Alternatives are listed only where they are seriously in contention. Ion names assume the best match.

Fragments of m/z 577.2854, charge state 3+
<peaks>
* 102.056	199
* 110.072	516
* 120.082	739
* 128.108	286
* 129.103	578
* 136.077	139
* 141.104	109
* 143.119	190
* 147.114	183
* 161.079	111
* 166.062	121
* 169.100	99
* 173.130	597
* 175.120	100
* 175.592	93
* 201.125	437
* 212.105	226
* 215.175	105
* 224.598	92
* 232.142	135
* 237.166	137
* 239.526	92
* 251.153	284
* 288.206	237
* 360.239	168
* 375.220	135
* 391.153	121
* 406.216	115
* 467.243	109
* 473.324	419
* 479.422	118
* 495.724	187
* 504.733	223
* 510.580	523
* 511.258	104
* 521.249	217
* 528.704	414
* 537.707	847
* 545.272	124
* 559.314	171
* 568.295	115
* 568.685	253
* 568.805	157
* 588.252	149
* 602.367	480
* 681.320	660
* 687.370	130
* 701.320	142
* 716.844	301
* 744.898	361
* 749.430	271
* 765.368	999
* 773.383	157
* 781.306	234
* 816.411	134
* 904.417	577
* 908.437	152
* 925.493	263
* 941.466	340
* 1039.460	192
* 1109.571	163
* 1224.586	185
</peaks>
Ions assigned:
147.114 y1 +K
360.239 y3 +GR
473.324 y4 +L
237.166 y4++
602.367 y5 +E
375.220 y6++ +F
1224.586 y10
681.320 y11++ +H
716.844 y12++ +A
765.368 y13++ +P
510.580 y13+++
201.125 b2 +VT
129.103 y1-H2O
173.130 a2
102.056 immonium E
110.072 immonium H
120.082 immonium F
Top candidate: VTPAHDMNDFELGRK (very high, 99%)
Modifications: none; Formula: C74H116N22O24S; Calculated mass: 1728.8254 Da; Mass error: +5.2 ppm; Bond coverage: 9 of 14; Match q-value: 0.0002; Protein match: Valine--tRNA ligase (valS, A0A4P6HFE9); Measured neutral mass: 1728.834 Da

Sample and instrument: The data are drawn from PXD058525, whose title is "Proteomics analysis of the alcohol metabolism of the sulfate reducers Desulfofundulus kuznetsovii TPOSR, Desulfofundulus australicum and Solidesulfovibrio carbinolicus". Sample details: material: cells; genotype: wild type; treatment: electron donor: methanol; dose: 20 mM; medium: sulfate basal medium with cobalt and vitamin B12; time: mid-exponential phase. Cleaved with trypsin. The measurements used Orbitrap Exploris 480 as the mass spectrometer and HCD for fragmentation.